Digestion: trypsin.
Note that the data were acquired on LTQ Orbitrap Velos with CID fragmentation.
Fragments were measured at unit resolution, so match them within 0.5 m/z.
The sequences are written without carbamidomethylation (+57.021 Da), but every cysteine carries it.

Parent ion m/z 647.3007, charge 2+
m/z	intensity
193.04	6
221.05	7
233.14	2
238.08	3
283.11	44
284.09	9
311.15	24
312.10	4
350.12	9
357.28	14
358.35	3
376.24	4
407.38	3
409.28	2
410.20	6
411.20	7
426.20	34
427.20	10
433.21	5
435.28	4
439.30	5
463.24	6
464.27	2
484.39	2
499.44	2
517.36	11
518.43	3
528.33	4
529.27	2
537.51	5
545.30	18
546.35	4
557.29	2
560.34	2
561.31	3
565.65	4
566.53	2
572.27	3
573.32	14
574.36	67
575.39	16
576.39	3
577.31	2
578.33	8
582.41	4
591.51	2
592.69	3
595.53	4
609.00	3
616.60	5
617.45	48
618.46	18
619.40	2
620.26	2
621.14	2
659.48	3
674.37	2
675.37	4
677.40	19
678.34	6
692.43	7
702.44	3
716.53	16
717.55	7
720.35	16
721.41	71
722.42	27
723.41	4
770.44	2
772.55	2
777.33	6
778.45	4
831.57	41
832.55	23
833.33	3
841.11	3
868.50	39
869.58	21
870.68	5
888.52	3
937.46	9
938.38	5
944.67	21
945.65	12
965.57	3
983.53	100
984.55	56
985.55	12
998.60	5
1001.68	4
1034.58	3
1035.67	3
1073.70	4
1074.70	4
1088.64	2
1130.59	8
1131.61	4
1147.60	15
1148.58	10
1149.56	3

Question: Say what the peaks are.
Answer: 357.28: y3+ +PIK | 517.36: y4+ +C | 574.36: y5+ +G | 721.41: y6+ +F | 868.50: y7+ +F | 983.53: y8+ +D | 1130.59: y9+ +F | 311.15: b2+ +YF | 426.20: b3+ +D | 573.32: b4+ +F | 720.35: b5+ +F | 777.33: b6+ +G | 937.46: b7+ +C | 1034.58: b8+ +P | 1147.60: b9+ +I | 965.57: y8-H2O+ | 702.44: b5-H2O+ | 283.11: a2+ | 545.30: a4+ | 358.35: y3+ iso1 | 427.20: b3+ iso1 | 518.43: y4+ iso1 | 575.39: y5+ iso1 | 722.42: y6+ iso1 | 778.45: b6+ iso1 | 869.58: y7+ iso1 | 938.38: b7+ iso1 | 984.55: y8+ iso1 | 1131.61: y9+ iso1 | 1148.58: b9+ iso1

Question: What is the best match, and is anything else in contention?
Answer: YFDFFGCPIK
Match confidence: high, 99%

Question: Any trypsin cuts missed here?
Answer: No site was missed.